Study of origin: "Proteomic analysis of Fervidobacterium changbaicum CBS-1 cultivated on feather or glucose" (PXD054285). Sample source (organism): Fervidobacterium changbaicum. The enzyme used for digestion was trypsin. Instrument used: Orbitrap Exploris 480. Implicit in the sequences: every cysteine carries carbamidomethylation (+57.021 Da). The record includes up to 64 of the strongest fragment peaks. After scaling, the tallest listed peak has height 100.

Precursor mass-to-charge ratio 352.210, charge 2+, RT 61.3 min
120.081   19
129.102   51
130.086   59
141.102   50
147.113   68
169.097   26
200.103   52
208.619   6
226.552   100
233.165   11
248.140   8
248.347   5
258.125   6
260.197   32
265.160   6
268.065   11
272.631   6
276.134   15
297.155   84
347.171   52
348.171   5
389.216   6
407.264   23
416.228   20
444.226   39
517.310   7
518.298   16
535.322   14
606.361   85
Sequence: PAGAIFK, strong, 90%; alternatively PAGAFIK, very weak, 5%
Modified residues: none
Molecular formula: C34H54N8O8
Theoretical neutral mass: 702.4065 Da
Bonds covered: 4 of 6
Measured neutral mass: 702.405 Da
Order not fixed by the main ion series: G3-A4, I5-F6
Ion assignments (best match):
ion	m/z
imm(F)	120.08
y(1)-H2O	129.10
y(1)-NH3	130.09
a(2)	141.10
y(1)	147.11
b(2)	169.10
internal AGA	200.10
b(4)	297.16
internal GAIF	389.22
y(3)	407.26
y(5)-NH3	518.30
y(5)	535.32
y(6)	606.36